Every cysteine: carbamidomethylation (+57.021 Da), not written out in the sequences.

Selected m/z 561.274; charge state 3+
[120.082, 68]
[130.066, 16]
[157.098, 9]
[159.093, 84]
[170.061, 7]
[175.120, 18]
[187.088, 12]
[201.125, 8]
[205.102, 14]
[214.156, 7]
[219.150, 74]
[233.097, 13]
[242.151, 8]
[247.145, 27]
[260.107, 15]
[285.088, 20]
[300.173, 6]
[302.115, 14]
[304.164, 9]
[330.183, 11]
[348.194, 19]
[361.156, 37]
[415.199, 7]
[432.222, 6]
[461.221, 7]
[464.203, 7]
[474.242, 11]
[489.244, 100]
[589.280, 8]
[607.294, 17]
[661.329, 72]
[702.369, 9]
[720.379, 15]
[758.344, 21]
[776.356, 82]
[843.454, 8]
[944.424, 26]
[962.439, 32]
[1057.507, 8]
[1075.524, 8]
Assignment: FVTMQIWDTAGQER (firm, 99%)
Mods: none
From protein: Ras-related protein Rab-9A (RAB9A, P51151)
Protein positions: 55-68
Protein's organism: Homo sapiens
Fragment annotation:
- 175.12: y(1) +R
- 304.16: y(2) +E
- 432.22: y(3) +Q
- 489.24: y(4) +G
- 661.33: y(6) +TA
- 776.36: y(7) +D
- 962.44: y(8) +W
- 1075.52: y(9) +I
- 247.15: b(2) +FV
- 348.19: b(3) +T
- 607.29: b(5) +MQ
- 720.38: b(6) +I
- 415.20: y(3)-NH3
- 758.34: y(7)-H2O
- 944.42: y(8)-H2O
- 1057.51: y(9)-H2O
- 330.18: b(3)-H2O
- 461.22: b(4)-H2O
- 589.28: b(5)-H2O
- 702.37: b(6)-H2O
- 219.15: a(2)
- 201.13: internal-VT
- 205.10: internal-TM-CO
- 214.16: internal-QI-CO
- 233.10: internal-TM
- 242.15: internal-QI
- 260.11: internal-MQ
- 300.17: internal-IW
- 302.12: internal-WD
- 361.16: internal-TMQ
- 474.24: internal-TMQI
- 120.08: immonium F
- 159.09: immonium W

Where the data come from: The origin of the sample is Homo sapiens. The fragmentation method was HCD.